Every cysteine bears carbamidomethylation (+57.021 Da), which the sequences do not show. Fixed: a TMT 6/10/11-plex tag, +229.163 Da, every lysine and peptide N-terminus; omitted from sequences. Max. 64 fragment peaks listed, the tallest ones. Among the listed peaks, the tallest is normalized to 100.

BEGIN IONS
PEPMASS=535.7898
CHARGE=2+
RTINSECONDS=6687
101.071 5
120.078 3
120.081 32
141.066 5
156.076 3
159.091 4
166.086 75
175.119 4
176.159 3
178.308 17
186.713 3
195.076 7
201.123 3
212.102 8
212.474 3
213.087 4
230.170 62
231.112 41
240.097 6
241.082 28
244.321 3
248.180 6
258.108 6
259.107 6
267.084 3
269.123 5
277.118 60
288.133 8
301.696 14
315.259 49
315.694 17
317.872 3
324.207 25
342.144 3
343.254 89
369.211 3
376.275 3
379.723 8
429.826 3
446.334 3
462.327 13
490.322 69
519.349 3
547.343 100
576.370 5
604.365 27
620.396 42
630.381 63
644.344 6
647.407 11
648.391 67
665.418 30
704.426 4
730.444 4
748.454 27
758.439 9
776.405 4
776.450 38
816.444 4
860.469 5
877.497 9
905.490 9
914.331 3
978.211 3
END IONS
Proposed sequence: IFGTQEF
Confidence: 98%
Modified residues: only the fixed ones
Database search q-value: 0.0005
Protein match: Sucrase-isomaltase, intestinal (Mgam, A0A571BF69)
Protein positions: 1773-1779
Neutral mass: 1069.565 Da
Order taken from the database: none
Fragment matches:
ion	m/z
Imm-Q	101.071
Imm-F	120.081
y1	166.086
tag ion	230.170
QE-H2O internal	240.097
QE internal	258.108
y2-H2O	277.118
a1	315.259
b1	343.254
a2	462.327
b2	490.322
a3	519.349
b3	547.343
a4	620.396
b4-H2O	630.381
b4	648.391
a5	748.454
b5-H2O	758.439
b5	776.450
a6	877.497
b6	905.490

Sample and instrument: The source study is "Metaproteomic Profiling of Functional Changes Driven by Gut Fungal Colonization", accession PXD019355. The analysed material came from Mus musculus. Conditions of this sample: material: jejunal tissue. Proteins were proteolysed with trypsin. Recorded with HCD fragmentation (instrument: Orbitrap Fusion Lumos).